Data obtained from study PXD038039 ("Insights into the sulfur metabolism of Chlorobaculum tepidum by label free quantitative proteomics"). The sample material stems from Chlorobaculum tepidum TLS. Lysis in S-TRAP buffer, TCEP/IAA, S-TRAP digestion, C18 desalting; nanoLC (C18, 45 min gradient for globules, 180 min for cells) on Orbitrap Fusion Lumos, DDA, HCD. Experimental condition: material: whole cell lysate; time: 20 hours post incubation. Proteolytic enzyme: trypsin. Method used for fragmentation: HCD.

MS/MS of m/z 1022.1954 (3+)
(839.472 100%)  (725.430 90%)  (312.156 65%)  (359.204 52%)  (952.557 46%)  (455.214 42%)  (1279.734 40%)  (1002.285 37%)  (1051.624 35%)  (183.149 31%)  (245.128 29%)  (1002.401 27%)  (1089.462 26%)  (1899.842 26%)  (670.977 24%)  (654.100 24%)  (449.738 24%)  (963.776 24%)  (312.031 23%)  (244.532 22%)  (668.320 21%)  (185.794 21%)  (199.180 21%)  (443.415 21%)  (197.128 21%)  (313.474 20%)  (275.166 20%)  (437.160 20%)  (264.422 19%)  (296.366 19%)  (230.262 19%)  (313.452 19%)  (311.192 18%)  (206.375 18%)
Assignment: ILPIEDMPFMEDGTPVDIVLNPLGVPSR (low)
Ion assignments:
(839.472 100%)[y8]  (725.430 90%)[y7]  (312.156 65%)[int. PVD]  (359.204 52%)[y3]  (952.557 46%)[y9]  (455.214 42%)[int. PIED]  (1279.734 40%)[y12]  (1002.285 37%)[?]  (1051.624 35%)[y10]  (183.149 31%)[?]  (245.128 29%)[?]  (1002.401 27%)[?]  (1089.462 26%)[?]  (1899.842 26%)[?]  (670.977 24%)[?]  (654.100 24%)[?]  (449.738 24%)[?]  (963.776 24%)[?]  (312.031 23%)[?]  (244.532 22%)[?]  (668.320 21%)[?]  (185.794 21%)[?]  (199.180 21%)[a2]  (443.415 21%)[?]  (197.128 21%)[?]  (313.474 20%)[?]  (275.166 20%)[?]  (437.160 20%)[?]  (264.422 19%)[?]  (296.366 19%)[?]  (230.262 19%)[?]  (313.452 19%)[?]  (311.192 18%)[?]  (206.375 18%)[?]